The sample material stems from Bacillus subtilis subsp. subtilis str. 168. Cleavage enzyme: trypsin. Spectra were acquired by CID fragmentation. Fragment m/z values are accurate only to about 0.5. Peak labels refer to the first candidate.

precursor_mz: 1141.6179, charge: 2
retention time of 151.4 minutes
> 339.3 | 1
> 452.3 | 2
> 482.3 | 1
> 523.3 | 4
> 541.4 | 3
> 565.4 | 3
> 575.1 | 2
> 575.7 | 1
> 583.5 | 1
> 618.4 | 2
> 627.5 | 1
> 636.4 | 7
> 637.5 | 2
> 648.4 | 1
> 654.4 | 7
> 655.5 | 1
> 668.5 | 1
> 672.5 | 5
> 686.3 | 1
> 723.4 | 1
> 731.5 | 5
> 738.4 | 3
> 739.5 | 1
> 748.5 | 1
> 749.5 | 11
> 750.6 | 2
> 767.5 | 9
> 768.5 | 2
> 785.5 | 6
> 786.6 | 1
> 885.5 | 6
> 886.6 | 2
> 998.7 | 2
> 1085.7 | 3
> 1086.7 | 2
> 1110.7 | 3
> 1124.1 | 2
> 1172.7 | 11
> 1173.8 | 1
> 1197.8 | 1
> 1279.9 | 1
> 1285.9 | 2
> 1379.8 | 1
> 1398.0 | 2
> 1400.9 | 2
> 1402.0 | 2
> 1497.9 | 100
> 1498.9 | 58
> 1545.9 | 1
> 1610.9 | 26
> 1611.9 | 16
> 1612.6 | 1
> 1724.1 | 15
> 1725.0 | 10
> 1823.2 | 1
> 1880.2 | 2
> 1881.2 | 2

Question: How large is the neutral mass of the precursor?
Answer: 2281.221 Da, which is the difference m/z − 1.00728 multiplied by 2.

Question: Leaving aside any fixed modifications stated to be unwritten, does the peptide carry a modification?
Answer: Nope.

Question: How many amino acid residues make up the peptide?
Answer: Its length is 21 residues.

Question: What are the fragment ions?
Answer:
738.4 → y6
885.5 → y7 +F
998.7 → y8 +I
1085.7 → y9 +S
1172.7 → y10 +S
1497.9 → y13 +PDI
749.5 → y13++
1610.9 → y14 +I
1724.1 → y15 +I
672.5 → b7
785.5 → b8 +I
1110.7 → b11 +PDI
1197.8 → b12 +S
541.4 → b6-H2O
654.4 → b7-H2O
767.5 → b8-H2O
655.5 → b7-H2O M+1
739.5 → y6 M+1
768.5 → b8-H2O M+1
786.6 → b8 M+1
886.6 → y7 M+1
1086.7 → y9 M+1
1173.8 → y10 M+1
1498.9 → y13 M+1
1611.9 → y14 M+1
1725.0 → y15 M+1

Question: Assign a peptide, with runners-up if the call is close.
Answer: TTTVGVIIPDISSIFYSELAR [99%]

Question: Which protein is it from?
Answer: Catabolite control protein A (ccpA, P25144), residues 61 to 81.

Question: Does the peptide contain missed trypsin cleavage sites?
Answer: No missed cleavages.

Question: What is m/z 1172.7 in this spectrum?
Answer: The ion at m/z 1172.7 is y10, corresponding to the last 10 residues (SSIFYSELAR), charge 1+.